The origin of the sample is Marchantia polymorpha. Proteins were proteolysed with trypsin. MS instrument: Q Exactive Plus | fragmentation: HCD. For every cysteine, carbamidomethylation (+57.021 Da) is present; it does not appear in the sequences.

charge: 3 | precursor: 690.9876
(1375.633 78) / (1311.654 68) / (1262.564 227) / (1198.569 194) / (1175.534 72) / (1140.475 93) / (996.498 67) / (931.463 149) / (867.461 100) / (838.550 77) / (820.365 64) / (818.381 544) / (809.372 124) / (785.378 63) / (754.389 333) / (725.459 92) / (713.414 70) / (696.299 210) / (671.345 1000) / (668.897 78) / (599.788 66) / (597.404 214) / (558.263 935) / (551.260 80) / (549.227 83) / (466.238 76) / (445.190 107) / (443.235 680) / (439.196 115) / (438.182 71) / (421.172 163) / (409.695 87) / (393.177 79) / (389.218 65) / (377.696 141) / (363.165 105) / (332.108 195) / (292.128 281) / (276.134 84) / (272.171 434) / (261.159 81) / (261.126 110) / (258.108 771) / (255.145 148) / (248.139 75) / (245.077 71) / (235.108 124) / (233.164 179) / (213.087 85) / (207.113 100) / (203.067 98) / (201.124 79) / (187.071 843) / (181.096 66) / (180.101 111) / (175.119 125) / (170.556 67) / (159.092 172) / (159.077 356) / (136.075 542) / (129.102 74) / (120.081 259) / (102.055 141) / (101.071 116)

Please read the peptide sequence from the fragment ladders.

The neutral mass of the precursor (m/z 690.9876, 3+) is 2069.941 Da.

y ladder as read from the C-terminus, with water plus a proton (19.018) as the base:
y1 175.119: +156.101 = R
y2 272.171: +97.052 = P
y4 443.235: +171.064 = a gap that may be G + N (this step gives no order)
y5 558.263: +115.028 = D
y6 671.345: +113.082 = L/I
y7 818.381: +147.036 = M(+15.99)
y8 931.463: +113.082 = L/I
y10 1175.534: +244.071 = a gap that may be D + E, or M(+15.99) + P (this step gives no order)
y11 1262.564: +87.030 = S
Last y ion to MH+: 808.38 = a gap that this step does not resolve

b ions read from the N-terminal end; the starting point is a proton (1.007):
b(n) 187.071: +186.064 = a gap that may be W, or A + D, or E + G (this step gives no order)
b(n) 258.108: +71.037 = A
b(n) 421.172: +163.064 = Y
b(n) 549.227: +128.055 = Q
b(n) 696.299: +147.072 = F
b(n) 1140.475: +444.176 = a gap that this step does not resolve

Joining the ladders at b 696.299 and y 1262.564: 113.09 = L/I

What the steps support is [186.064]AYQFLS[244.071]LM(ox)LD[171.064]PR; they leave the rest open. Any L could be I.

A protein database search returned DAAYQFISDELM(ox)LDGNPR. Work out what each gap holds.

The gap of 186.064 is DA, calculated 186.064.
The gap of 244.071 is DE, calculated 244.070.
The gap of 171.064 is GN, calculated 171.064.
The peptide's calculated mass is 2069.936 Da.

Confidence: 0.99
Labelled peaks:
101.071: imm Q
102.055: imm E
120.081: imm F
136.075: imm Y
159.077: a2
175.119: y1
187.071: b2
201.124: internal IS
203.067: internal SD
207.113: internal AY-CO
233.164: internal FI-CO
235.108: internal AY
245.077: internal DE
248.139: internal QF-CO
255.145: y2-NH3
258.108: b3
261.126: internal LM(ox)
261.159: internal FI
272.171: y2
276.134: internal QF
292.128: internal YQ
332.108: internal SDE
363.165: internal AYQ
377.696: y7-CH4SO++
389.218: internal QFI
393.177: a4
409.695: y7++
421.172: b4
439.196: internal YQF
443.235: y4
445.190: internal ISDE
466.238: y8++
549.227: b5
558.263: y5
671.345: y6
696.299: b6
818.381: y7
867.461: y8-CH4SO
931.463: y8
1140.475: b10
1175.534: y10
1198.569: y11-CH4SO
1262.564: y11
1311.654: y12-CH4SO